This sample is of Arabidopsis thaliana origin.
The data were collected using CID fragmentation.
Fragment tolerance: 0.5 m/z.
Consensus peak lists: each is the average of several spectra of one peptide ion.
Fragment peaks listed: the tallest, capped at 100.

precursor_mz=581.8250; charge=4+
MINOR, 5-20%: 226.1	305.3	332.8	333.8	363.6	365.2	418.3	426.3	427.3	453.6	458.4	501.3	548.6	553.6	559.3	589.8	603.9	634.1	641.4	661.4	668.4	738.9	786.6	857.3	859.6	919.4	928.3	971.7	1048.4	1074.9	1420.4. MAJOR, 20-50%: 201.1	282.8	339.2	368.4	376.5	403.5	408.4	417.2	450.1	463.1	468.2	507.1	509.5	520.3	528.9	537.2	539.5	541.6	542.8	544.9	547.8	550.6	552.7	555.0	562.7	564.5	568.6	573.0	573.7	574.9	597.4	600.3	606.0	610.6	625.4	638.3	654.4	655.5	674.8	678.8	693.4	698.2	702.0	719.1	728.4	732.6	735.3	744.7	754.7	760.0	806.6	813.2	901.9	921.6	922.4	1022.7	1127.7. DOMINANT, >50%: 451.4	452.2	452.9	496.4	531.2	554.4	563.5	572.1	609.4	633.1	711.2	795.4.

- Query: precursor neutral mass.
  The m/z less the proton mass (1.00728), all multiplied by 4, is 2323.271 Da.

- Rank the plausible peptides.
  #1 (+304.21)-DLMAADWAELPSAVVK(+304.21) [99%]

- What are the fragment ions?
    451.4 y1
  452.9 y6^2+
  509.5 y7^2+
  573.7 y8^2+
  589.8 b8^2+
  609.4 y9^2+
  654.4 b9^2+
  711.2 b10^2+
  735.3 b4
  795.4 y12^2+
  806.6 b5
  921.6 b6